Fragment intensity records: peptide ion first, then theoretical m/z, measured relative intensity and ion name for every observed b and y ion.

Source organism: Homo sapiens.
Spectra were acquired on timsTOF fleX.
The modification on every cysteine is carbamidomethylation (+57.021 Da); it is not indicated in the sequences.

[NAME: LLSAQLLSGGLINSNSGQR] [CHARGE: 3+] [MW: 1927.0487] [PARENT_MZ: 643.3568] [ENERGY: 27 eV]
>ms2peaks
(314.207,6250)(b3)  (447.231,7500)(y4)  (513.303,6138)(b5)  (626.387,10000)(b6)  (648.306,2954)(y6)  (739.471,7271)(b7)  (762.349,9092)(y7)  (826.503,8521)(b8)  (851.448,5000)(y17²⁺)  (875.433,5229)(y8)
(907.990,8862)(y18²⁺)  (940.546,4773)(b10)  (988.517,3408)(y9)  (1053.630,1136)(b11)
END

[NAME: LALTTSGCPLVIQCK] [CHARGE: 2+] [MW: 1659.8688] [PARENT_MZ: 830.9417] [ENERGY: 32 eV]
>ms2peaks
(399.260,7617)(b4)  (435.202,10000)(y3)  (500.308,2000)(b5)  (548.286,4856)(y4)  (587.340,4475)(b6)  (644.361,7617)(b7)  (647.354,3904)(y5)  (804.392,3713)(b8)  (857.491,4094)(y7)  (1017.522,5620)(y8)
(1074.543,3523)(y9)  (1113.597,4285)(b11)  (1161.575,2952)(y10)  (1226.681,2761)(b12)  (1262.623,5142)(y11)  (1354.740,4761)(b13)  (1363.671,5049)(y12)
END

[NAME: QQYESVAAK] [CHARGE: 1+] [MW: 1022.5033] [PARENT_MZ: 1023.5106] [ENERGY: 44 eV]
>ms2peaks
(420.188,4968)(b3)  (475.287,10000)(y5)  (604.330,3647)(y6)  (636.262,4341)(b5)  (735.331,2578)(b6)  (767.393,2830)(y7)  (806.368,3271)(b7)  (877.405,3647)(b8)
END

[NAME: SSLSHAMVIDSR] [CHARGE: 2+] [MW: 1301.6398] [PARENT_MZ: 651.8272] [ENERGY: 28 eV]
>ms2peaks
(262.151,3704)(y2)  (375.187,2715)(b4)  (490.262,6914)(y4)  (512.246,9751)(b5)  (583.283,9014)(b6)  (589.330,10000)(y5)  (714.324,7407)(b7)  (720.371,7529)(y6)  (791.408,6172)(y7)  (813.392,6421)(b8)
(926.476,5928)(b9)  (928.467,2715)(y8)  (1015.499,2715)(y9)  (1041.503,10000)(b10)
END

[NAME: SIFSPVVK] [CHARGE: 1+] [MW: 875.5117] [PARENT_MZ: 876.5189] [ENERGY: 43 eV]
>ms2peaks
(201.123,10000)(b2)  (246.181,4839)(y2)  (348.192,4775)(b3)  (435.224,4709)(b4)  (442.302,7290)(y4)  (529.334,4065)(y5)  (532.277,2710)(b5)  (631.345,7417)(b6)  (676.403,3936)(y6)  (730.413,3291)(b7)
END

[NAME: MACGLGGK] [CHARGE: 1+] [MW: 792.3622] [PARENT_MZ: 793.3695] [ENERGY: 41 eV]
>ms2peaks
(420.137,10000)(b4)  (431.261,6240)(y5)  (590.242,4185)(b6)  (591.292,2554)(y6)  (647.264,4043)(b7)  (662.329,3333)(y7)
END

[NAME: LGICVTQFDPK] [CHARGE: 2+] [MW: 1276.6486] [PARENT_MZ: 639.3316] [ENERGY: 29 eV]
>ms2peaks
(244.166,9424)(y2)  (359.193,7124)(y3)  (444.228,8735)(b4)  (506.261,5400)(y4)  (634.320,2874)(y5)  (735.367,1149)(y6)  (772.402,8276)(b7)  (834.436,10000)(y7)  (994.466,8506)(y8)  (1034.498,4253)(b9)
(1107.550,2644)(y9)  (1164.572,5747)(y10)
END

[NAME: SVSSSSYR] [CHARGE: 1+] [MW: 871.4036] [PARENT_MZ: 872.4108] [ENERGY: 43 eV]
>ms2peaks
(274.140,7363)(b3)  (338.182,10000)(y2)  (425.214,6548)(y3)  (512.246,3999)(y4)  (535.236,3274)(b6)  (599.278,4182)(y5)  (686.310,3909)(y6)  (698.299,9639)(b7)
END

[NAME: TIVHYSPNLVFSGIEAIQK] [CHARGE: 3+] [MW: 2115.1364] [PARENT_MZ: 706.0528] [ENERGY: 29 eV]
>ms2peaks
(456.732,7344)(b8²⁺)  (513.274,8232)(b9²⁺)  (588.335,5132)(y5)  (614.330,3716)(b5)  (636.343,10000)(b11²⁺)  (701.362,3716)(b6)  (701.419,5840)(y6)  (708.370,8496)(b13²⁺)  (758.441,3716)(y7)  (845.473,6636)(y8)
(912.457,3982)(b8)  (992.541,4248)(y9)  (1025.542,3982)(b9)  (1124.610,4868)(b10)
END

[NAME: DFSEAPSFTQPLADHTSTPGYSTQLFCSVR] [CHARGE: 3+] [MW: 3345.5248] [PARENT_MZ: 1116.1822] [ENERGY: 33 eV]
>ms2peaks
(521.250,10000)(y4)  (550.214,8291)(b5)  (734.299,6221)(b7)  (881.368,5488)(b8)  (909.461,2439)(y7)  (1110.474,4390)(b10)  (1119.036,5122)(y20²⁺)  (1183.066,7925)(y21²⁺)  (1219.543,8169)(b23²⁺)  (1399.166,6221)(y25²⁺)
END